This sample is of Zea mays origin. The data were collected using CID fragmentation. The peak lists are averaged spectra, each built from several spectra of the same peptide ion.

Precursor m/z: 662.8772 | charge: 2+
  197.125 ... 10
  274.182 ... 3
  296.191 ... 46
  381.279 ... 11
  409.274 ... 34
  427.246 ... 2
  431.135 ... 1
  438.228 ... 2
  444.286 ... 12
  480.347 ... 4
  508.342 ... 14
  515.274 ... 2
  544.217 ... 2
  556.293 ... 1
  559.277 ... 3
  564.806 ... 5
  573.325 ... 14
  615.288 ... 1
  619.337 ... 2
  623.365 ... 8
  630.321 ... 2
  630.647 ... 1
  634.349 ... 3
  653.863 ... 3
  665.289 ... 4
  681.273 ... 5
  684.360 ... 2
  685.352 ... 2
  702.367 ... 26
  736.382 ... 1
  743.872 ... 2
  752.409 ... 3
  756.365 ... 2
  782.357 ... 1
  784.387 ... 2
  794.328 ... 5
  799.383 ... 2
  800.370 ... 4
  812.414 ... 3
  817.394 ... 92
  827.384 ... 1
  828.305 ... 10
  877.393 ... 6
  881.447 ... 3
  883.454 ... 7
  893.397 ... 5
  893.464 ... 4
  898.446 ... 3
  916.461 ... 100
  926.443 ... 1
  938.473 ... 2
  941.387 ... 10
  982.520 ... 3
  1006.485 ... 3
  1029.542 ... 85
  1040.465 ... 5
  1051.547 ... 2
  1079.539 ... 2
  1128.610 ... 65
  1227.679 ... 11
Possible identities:
1) PVVLVDEEGIVR	confident
Modified residues: none | Formula: C59H101N15O19 | Share of listed intensity explained: 85% | Bond coverage: 10 of 11 | Protein match: Photosystem II CP47 reaction center protein (psbB, P05641) | Protein's organism: Zea mays
Peak labels: y2 +VR = 274.182 | y4 +GI = 444.286 | y5 +E = 573.325 | y6 +E = 702.367 | y7 +D = 817.394 | y8 +V = 916.461 | y9 +L = 1029.542 | y9(2+) = 515.274 | y10 +V = 1128.610 | y10(2+) = 564.806 | y11 +V = 1227.679 | b2 +PV = 197.125 | b3 +V = 296.191 | b4 +L = 409.274 | b5 +V = 508.342 | b6 +D = 623.365 | b7 +E = 752.409 | b8 +E = 881.447 | b9 +G = 938.473 | b10 +I = 1051.547 | y5-17 = 556.293 | y6-18 = 684.360 | y7-18 = 799.383 | y7-17 = 800.370 | y8-18 = 898.446 | a4 = 381.279 | a5 = 480.347 | prec-18(2+) = 653.863 | int VLVD = 427.246 | int DEEG = 431.135